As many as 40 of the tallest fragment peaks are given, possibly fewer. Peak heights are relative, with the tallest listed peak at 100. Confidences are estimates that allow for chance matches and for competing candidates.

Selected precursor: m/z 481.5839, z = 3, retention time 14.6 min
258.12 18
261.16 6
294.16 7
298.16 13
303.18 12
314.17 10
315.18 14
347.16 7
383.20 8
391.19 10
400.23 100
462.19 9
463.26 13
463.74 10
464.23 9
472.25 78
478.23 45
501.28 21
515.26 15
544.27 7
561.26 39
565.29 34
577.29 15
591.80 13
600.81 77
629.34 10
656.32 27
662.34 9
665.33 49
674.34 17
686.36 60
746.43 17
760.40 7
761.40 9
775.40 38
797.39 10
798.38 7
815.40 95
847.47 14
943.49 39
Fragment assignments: 303.18 y3+ +GAR, 400.23 y4+ +P, 501.28 y5+ +T, 629.34 y6+ +Q, 686.36 y7+ +G, 815.40 y8+ +E, 943.49 y9+ +K, 472.25 y9++, 565.29 y10++ +W, 600.81 y11++ +A, 665.33 y12++ +E, 314.17 b3+ +LEA, 383.20 y4-NH3+, 798.38 y8-NH3+, 463.74 y9-NH3++, 591.80 y11-H2O++, 656.32 y12-H2O++, 258.12 int. AW, 315.18 int. WK, 515.26 int. EAWK
Peptide: LEAWKEGQTPGAR
Posterior probability: 99%
Competing matches: nothing close
Formula: C63H99N19O20
Theoretical neutral mass: 1441.7314 Da
Bond coverage: 10 of 12
From protein: Deoxyribose-phosphate aldolase (deoC, A0A7Y4IIG1)
Residues: 22-34
Observed mass: 1441.730 Da

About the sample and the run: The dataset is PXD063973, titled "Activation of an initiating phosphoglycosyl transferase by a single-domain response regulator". In terms of species, the sample is from Myxococcus xanthus DK 1622. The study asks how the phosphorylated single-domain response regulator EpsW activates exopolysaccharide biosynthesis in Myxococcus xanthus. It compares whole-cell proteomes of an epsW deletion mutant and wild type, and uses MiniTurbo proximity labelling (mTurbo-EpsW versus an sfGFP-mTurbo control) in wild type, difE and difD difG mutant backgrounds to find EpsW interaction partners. The sample: strain: DK1622 background; material: cells. Digestion was done with trypsin. Acquired on Orbitrap Exploris 480 with HCD.